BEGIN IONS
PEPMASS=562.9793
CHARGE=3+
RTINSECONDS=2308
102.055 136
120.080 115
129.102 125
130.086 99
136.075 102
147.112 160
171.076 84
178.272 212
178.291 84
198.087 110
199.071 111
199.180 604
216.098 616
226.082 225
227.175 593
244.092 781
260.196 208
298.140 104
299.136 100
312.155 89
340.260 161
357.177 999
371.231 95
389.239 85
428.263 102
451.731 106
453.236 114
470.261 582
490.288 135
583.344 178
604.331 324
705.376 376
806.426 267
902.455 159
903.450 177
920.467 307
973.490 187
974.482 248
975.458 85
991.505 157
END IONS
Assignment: NEIIILANTTNTELK
Reliability: 0.99
Other candidates: none close
Calculated monoisotopic mass: 1685.9200 Da
Mass error: -2.3 ppm
Matched intensity: 86%
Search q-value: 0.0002
Organism: Homo sapiens
Residues the ladder does not order: N1-E2
Peak identities:
E immonium	102.055
y(1)-H2O	129.102
y(1)-NH3	130.086
y(1)	147.112
internal-II-CO	199.180
a(2)	216.098
b(2)-H2O	226.082
internal-II	227.175
b(2)	244.092
y(2)	260.196
internal-III	340.260
b(3)	357.177
y(3)-H2O	371.231
y(3)	389.239
y(8)-H2O++	451.731
b(4)-NH3	453.236
b(4)	470.261
y(4)	490.288
b(5)	583.344
y(5)	604.331
y(6)	705.376
y(7)	806.426
y(8)-H2O	902.455
y(8)-H2O 13C	903.450
y(8)	920.467
y(9)-H2O	973.490
y(9)-NH3	974.482
y(9)	991.505

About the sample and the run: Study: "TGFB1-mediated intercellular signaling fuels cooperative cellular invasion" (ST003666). Species sampled: Homo sapiens. Experimental condition: material: conditioned medium; strain: follower subpopulation. The peptides come from proteins digested with trypsin. For these measurements the instrument was Thermo Orbitrap Fusion Lumos Tribrid and fragmentation was done by HCD.